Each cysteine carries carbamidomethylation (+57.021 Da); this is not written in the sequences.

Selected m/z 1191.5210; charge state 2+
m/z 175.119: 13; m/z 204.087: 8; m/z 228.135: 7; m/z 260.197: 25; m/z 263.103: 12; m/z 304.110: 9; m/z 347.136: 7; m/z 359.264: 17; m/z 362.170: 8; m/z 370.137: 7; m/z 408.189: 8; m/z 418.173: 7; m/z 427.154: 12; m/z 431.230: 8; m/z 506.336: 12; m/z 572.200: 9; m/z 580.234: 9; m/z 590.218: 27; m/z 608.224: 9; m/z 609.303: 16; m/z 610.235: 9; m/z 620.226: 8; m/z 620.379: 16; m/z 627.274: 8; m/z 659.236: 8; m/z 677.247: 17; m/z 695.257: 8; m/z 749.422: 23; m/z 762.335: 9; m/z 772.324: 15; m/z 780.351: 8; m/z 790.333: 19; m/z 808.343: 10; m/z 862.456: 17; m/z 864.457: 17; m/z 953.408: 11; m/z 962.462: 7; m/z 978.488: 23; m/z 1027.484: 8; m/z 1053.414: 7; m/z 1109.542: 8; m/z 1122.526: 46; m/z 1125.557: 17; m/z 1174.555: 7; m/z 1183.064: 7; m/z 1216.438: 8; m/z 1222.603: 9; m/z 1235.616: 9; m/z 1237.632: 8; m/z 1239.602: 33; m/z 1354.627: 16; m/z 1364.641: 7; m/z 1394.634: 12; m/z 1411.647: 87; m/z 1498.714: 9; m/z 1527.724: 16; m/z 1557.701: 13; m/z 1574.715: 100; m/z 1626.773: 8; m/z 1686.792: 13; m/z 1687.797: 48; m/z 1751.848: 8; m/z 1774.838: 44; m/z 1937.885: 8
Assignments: y2 +LK (260.197), y3 +V (359.264), y4 +F (506.336), y5 +N (620.379), y6 +E (749.422), y7 +D (864.457), y8 +N (978.488), y9 +F (1125.557), y10 +N (1239.602), y11 +D (1354.627), y12 +G (1411.647), y13 +Y (1574.715), y14 +I (1687.797), y15 +S (1774.838), y16 +Y (1937.885), b7 (608.224), b8 +S (695.257), b9 +I (808.343), y12-NH3 (1394.634), y13-NH3 (1557.701), b5-H2O (370.137), b6-H2O (427.154), b7-H2O (590.218), b8-H2O (677.247), b9-H2O (790.333), b10-H2O (953.408), a7 (580.234), a9 (780.351)
ID: GDGTGGYSIYGDNFNDENFVLK
Estimated probability: 90%
PTMs: none
Molecular formula: C105H148N26O38
Calculated monoisotopic mass: 2381.0448 Da
Bond coverage: 15 of 21
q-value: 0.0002
Order not fixed by the main ion series: G1-G6, L21-K22

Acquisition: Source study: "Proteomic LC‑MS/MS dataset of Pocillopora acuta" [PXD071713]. This one is from Pocillopora acuta. Pools of 10 larvae extracted with TFA and neutralised with Tris, reduced (TCEP), alkylated (chloroacetamide), trypsin-digested and C18-desalted. NanoLC on CSH C18 with a 45 min gradient, Q Exactive HF, positive ESI, Top20 DDA. Experimental condition: material: whole larvae (pool of 10); time: stage 4 settler. Digestion protease: trypsin. Mass spectrometer Q Exactive HF, fragmentation HCD.